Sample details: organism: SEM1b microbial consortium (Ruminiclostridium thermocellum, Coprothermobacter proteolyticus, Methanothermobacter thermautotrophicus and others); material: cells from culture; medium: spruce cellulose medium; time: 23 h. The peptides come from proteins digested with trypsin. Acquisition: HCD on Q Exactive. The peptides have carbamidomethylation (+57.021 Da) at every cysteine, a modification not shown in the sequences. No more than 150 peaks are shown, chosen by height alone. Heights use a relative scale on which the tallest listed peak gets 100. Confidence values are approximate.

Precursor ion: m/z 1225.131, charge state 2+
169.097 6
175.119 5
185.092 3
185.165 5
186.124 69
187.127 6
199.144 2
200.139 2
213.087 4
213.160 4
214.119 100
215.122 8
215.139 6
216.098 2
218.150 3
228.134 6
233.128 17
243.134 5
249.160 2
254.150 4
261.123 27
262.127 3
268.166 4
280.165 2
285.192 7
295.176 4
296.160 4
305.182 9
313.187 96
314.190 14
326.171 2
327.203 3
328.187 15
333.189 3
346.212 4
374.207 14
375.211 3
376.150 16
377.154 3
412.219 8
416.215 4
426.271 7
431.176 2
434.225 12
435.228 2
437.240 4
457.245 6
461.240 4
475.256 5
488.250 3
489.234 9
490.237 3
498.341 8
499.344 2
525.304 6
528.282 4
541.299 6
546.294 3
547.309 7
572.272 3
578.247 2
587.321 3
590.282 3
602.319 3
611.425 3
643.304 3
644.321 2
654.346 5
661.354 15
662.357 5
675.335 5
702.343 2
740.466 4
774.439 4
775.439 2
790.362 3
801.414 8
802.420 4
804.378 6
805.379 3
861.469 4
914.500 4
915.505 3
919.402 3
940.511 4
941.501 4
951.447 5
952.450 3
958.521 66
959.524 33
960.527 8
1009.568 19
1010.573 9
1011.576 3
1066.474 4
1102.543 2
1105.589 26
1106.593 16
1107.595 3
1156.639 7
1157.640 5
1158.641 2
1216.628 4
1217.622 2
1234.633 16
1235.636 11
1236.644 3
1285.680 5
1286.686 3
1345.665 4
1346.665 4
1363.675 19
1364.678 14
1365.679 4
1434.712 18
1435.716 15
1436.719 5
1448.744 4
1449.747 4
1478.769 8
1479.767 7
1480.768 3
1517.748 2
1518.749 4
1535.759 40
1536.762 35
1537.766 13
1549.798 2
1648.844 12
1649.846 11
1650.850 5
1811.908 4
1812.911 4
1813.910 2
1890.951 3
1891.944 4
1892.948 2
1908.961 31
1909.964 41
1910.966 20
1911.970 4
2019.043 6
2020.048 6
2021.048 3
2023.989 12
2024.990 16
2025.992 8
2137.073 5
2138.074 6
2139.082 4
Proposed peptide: NVVIDPYITAEEFPSLNIESAK [99%]
Modifications: none; Formula: C111H173N25O37; Monoisotopic mass: 2448.2424 Da; Cleavages seen: 19 of 21; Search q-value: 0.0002; Taxon: Acetivibrio thermocellus; Measured neutral mass: 2448.247 Da
Marked peaks:
218.150  y2
305.182  y3
434.225  y4
547.309  y5
661.354  y6
774.439  y7
861.469  y8
958.521  y9
1105.589  y10
1234.633  y11
1363.675  y12
1434.712  y13
1535.759  y14
1648.844  y15
1811.908  y16
1908.961  y17
2023.989  y18
2137.073  y19
214.119  b2
313.187  b3
426.271  b4
541.299  b5
801.414  b7
914.500  b8
200.139  y2-H2O
416.215  y4-H2O
644.321  y6-NH3
940.511  y9-H2O
941.501  y9-NH3
1345.665  y12-H2O
1517.748  y14-H2O
1890.951  y17-H2O
1891.944  y17-NH3
295.176  b3-H2O
296.160  b3-NH3
186.124  a2
285.192  a3
185.092  internal PS
185.165  internal VI-CO
199.144  internal VV
213.087  internal DP
213.160  internal VI
215.139  internal IT
228.134  internal LN
233.128  internal PY-CO
243.134  internal IE
261.123  internal PY
326.171  internal IDP
328.187  internal VID
374.207  internal PYI
376.150  internal DPY
412.219  internal PSLN
431.176  internal TAEE
475.256  internal PYIT
489.234  internal IDPY
525.304  internal PSLNI
546.294  internal PYITA
654.346  internal PSLNIE
675.335  internal PYITAE
187.127  a2 iso1
215.122  b2 iso1
262.127  internal PY iso1
314.190  b3 iso1
375.211  internal PYI iso1
377.154  internal DPY iso1
435.228  y4 iso1
490.237  internal IDPY iso1
662.357  y6 iso1
775.439  y7 iso1
802.420  b7 iso1
915.505  b8 iso1
959.524  y9 iso1
960.527  y9 iso2
1106.593  y10 iso1
1107.595  y10 iso2
1235.636  y11 iso1
1236.644  y11 iso2
1346.665  y12-H2O iso1
1364.678  y12 iso1
1365.679  y12 iso2
1435.716  y13 iso1
1436.719  y13 iso2
1518.749  y14-H2O iso1
1536.762  y14 iso1
1537.766  y14 iso2
1649.846  y15 iso1
1650.850  y15 iso2
1812.911  y16 iso1
1813.910  y16 iso2
1892.948  y17-NH3 iso1
1909.964  y17 iso1
1910.966  y17 iso2
1911.970  y17 iso3
2024.990  y18 iso1
2025.992  y18 iso2
2138.074  y19 iso1
2139.082  y19 iso2